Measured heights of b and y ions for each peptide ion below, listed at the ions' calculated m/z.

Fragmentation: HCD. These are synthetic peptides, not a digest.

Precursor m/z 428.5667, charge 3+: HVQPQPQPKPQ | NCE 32
147.076 15 y1
231.627 3 b4^2
237.135 17 b2
244.129 100 y2
347.698 4 y6^2
365.193 71 b3
372.224 6 y3
462.246 4 b4
469.277 47 y4
590.305 21 b5
597.336 2 y5
694.388 19 y6

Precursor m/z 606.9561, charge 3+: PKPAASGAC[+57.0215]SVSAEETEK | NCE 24
147.113 4 y1
226.155 18 b2
340.690 2 b8^2
377.203 2 y3
397.182 5 y7^2
420.705 12 b9^2
446.717 6 y8^2
464.221 15 b10^2
465.282 2 b5
506.246 6 y4
513.755 26 b11^2
552.314 4 b6
557.271 13 b12^2
570.248 14 y10^2
609.336 3 b7
635.288 12 y5
657.311 2 b14^2
680.373 10 b8
706.325 22 y6
772.357 5 b16^2
793.357 100 y7
797.357 20 y16^2
836.878 3 b17^2
840.403 5 b9
892.426 16 y8
927.435 9 b10
979.458 18 y9
1026.504 4 b11
1139.489 3 y10

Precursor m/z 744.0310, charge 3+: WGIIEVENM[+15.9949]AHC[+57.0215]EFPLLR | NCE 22
175.119 5 y1
244.108 34 b2
288.203 1 y2
357.192 33 b3
470.276 13 b4
498.340 2 y4
536.274 2 y8^2
599.319 7 b5
645.310 2 y10^2
698.387 7 b6
702.332 14 y11^2
766.853 32 y12^2
816.387 50 y13^2
827.430 1 b7
880.908 80 y14^2
934.482 4 y7
937.450 100 y15^2
941.473 2 b8
993.992 25 y16^2
1022.503 25 y17^2

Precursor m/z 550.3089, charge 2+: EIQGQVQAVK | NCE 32
147.113 27 y1
243.134 11 b2
246.181 13 y2
317.218 26 y3
336.706 1 y6^2
371.193 3 b3
429.246 8 y8^2
445.277 28 y4
485.788 1 y9^2
544.345 33 y5
556.273 1 b5
672.404 11 y6
729.425 100 y7
783.400 1 b7
854.437 1 b8
857.484 41 y8
953.505 1 b9
970.568 1 y9

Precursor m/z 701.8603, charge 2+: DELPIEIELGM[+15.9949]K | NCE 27
147.113 1 y1
245.077 64 b2
294.148 1 y2
351.170 4 y3
358.161 11 b3
455.214 3 b4
464.254 4 y4
474.757 1 y8^2
523.284 100 y9^2
568.298 1 b5
579.826 21 y10^2
593.296 6 y5
697.340 2 b6
706.380 8 y6
810.424 1 b7
835.423 18 y7
939.467 1 b8
948.507 7 y8
1045.560 72 y9
1052.551 1 b9
1158.644 3 y10

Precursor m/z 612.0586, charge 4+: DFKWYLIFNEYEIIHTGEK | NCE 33
147.113 35 y1
434.225 21 y4
493.909 16 y12^3
571.283 45 y5
666.825 35 y11^2
684.367 39 y6
740.340 76 b5
740.359 76 y12^2
797.452 36 y7
853.424 100 b6
926.494 63 y8
966.508 37 b7
1089.557 45 y9
1218.600 20 y10

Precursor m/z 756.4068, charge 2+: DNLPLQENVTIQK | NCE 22
147.113 3 y1
230.077 50 b2
275.171 7 y2
343.161 21 b3
388.255 4 y3
440.214 2 b4
480.261 1 y8^2
489.303 9 y4
536.803 1 y9^2
553.298 2 b5
585.330 100 y10^2
588.372 1 y5
641.872 18 y11^2
681.357 2 b6
698.893 1 y12^2
702.414 4 y6
810.399 1 b7
831.457 6 y7
924.442 1 b8
959.516 5 y8
1023.511 2 b9
1072.600 2 y9
1124.558 1 b10
1169.652 34 y10
1237.642 1 b11
1282.737 1 y11
1365.701 1 b12

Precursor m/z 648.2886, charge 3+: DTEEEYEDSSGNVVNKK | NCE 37
147.113 89 y1
217.082 100 b2
275.208 42 y2
389.251 96 y3
466.762 27 y9^2
488.319 86 y4
524.275 33 y10^2
587.388 31 y5
588.796 22 y11^2
670.328 43 y12^2
758.452 53 y7
845.484 39 y8
932.516 80 y9
1047.543 94 y10
1339.649 20 y12

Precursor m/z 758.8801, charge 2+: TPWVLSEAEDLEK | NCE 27
147.113 12 y1
199.108 16 b2
276.155 6 y2
385.187 39 b3
389.239 8 y3
484.255 40 b4
504.266 8 y4
517.256 1 y9^2
597.340 17 b5
633.309 7 y5
659.830 11 y11^2
684.372 4 b6
704.346 14 y6
708.356 36 y12^2
813.414 3 b7
833.389 15 y7
884.451 3 b8
920.421 64 y8
1013.494 2 b9
1033.505 100 y9
1128.521 6 b10
1132.573 40 y10
1241.605 1 b11
1318.652 25 y11
1370.647 2 b12
1415.705 1 y12

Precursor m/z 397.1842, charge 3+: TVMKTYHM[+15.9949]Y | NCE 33
182.081 44 y1
201.123 38 b2
329.117 59 y2
332.164 4 b3
429.694 20 y6^2
460.259 4 b4
466.175 100 y3
495.215 12 y7^2
629.239 24 y4
730.286 70 y5
858.381 42 y6
989.422 7 y7

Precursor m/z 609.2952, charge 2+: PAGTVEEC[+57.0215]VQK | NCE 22
147.113 22 y1
169.097 85 b2
226.119 31 b3
275.171 15 y2
327.166 42 b4
426.235 30 b5
534.270 20 y4
555.277 20 b6
560.769 14 y10^2
663.313 23 y5
684.320 13 b7
792.356 65 y6
891.424 49 y7
943.419 13 b9
992.472 12 y8
1049.493 100 y9
1071.478 18 b10
1120.530 31 y10

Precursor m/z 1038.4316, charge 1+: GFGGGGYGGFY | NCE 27
182.081 12 y1
205.097 12 b2
262.119 40 b3
319.140 19 b4
329.150 59 y2
376.162 27 b5
386.171 15 y3
433.183 50 b6
443.193 40 y4
596.246 89 b7
606.256 82 y5
653.268 75 b8
663.277 39 y6
710.289 66 b9
720.299 34 y7
777.320 34 y8
834.342 100 y9
857.358 77 b10
981.410 12 y10

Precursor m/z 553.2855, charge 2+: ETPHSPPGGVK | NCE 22
147.113 3 y1
231.098 3 b2
389.714 3 y8^2
438.240 100 y9^2
465.209 4 b4
488.764 6 y10^2
552.241 7 b5
554.330 13 y6
641.362 10 y7
649.294 1 b6
778.421 4 y8
875.473 6 y9
959.458 2 b10